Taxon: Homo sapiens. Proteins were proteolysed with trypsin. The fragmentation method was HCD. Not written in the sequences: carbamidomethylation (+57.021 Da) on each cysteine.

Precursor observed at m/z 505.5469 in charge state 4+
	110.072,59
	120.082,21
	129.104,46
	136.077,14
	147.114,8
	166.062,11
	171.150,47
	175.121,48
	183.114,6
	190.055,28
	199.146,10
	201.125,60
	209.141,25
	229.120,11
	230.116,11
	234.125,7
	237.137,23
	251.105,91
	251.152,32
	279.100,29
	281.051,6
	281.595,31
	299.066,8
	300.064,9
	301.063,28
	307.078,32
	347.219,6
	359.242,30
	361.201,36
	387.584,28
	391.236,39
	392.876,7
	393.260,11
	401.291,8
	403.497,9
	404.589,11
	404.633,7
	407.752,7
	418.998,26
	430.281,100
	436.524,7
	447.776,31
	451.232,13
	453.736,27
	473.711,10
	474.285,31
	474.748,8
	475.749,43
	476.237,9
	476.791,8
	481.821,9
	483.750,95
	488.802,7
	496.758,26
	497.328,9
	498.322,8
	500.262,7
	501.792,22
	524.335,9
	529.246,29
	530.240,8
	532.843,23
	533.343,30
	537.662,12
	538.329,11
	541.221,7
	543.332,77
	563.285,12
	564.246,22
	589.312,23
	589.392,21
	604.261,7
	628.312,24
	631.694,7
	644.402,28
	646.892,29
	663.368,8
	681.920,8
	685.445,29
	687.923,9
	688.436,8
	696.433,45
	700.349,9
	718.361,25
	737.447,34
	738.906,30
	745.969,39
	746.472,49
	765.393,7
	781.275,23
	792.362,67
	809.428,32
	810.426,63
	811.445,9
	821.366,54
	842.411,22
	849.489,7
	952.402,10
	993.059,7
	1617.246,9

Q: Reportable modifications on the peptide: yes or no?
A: Negative.

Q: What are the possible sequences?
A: DYIHVVDLAKGHIAALRK
P(correct): 0.99

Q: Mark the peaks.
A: 110.072 H immonium; 129.104 y1-18; 136.077 Y immonium; 147.114 y1; 251.105 a2; 279.100 b2; 393.260 y11(3+); 407.752 y15(4+); 451.232 internal-HVVD; 476.791 y17(4+); 497.328 y9(2+); 524.335 y10-17(2+); 529.246 b4; 532.843 y10(2+); 533.343 y10(2+) M+1; 543.332 y15(3+); 589.392 y11(2+); 628.312 b5; 646.892 y12(2+); 687.923 y13-17(2+); 696.433 y13(2+); 737.447 y14-17(2+); 745.969 y14(2+); 746.472 y14(2+) M+1; 842.411 b7